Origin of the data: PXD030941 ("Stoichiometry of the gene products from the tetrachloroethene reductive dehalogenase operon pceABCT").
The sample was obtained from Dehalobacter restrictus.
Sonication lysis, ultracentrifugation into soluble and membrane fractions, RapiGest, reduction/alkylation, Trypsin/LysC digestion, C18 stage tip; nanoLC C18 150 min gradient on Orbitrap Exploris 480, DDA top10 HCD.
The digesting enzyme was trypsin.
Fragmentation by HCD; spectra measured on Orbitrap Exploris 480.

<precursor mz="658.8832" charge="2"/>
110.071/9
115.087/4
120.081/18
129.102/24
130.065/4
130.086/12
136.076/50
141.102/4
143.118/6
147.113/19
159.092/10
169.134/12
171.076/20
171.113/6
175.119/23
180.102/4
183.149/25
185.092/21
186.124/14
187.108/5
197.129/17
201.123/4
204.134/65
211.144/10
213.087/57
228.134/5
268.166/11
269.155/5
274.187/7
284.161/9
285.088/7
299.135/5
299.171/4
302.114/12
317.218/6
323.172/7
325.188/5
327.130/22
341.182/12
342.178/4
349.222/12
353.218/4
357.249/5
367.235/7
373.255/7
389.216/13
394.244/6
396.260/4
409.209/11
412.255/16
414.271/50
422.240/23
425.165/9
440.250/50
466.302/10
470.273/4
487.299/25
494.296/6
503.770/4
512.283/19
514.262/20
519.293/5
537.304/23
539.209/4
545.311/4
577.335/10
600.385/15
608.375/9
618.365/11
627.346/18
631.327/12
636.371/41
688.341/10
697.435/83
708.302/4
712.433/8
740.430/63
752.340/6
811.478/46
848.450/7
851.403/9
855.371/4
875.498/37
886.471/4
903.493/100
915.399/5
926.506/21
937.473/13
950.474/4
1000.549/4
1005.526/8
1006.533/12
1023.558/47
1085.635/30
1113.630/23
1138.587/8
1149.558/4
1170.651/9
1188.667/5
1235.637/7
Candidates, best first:
- RIEDILYPIGK (99%)
Modifications: none | Calculated mass: 1315.7500 Da | Error: +1.4 ppm | Explained intensity: 37% | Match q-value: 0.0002 | Source protein: AAA family ATPase (GQ588_11550, A0A857DM95) | Species: Dehalobacter restrictus | Measured neutral mass: 1315.752 Da | Residues whose order the peaks leave open: R1-D4
Interpreted peaks: 147.113 [y1], 204.134 [y2], 317.218 [y3], 414.271 [y4], 577.335 [y5], 514.262 [b4], 627.346 [b5], 740.430 [b6], 903.493 [b7], 1000.549 [b8], 1113.630 [b9], 1170.651 [b10], 129.102 [y1-H2O], 130.086 [y1-NH3], 186.124 [y2-H2O], 187.108 [y2-NH3], 396.260 [y4-H2O], 886.471 [b7-NH3], 712.433 [a6], 875.498 [a7], 1085.635 [a9], 268.166 [int. PIG], 136.076 [Imm-Y]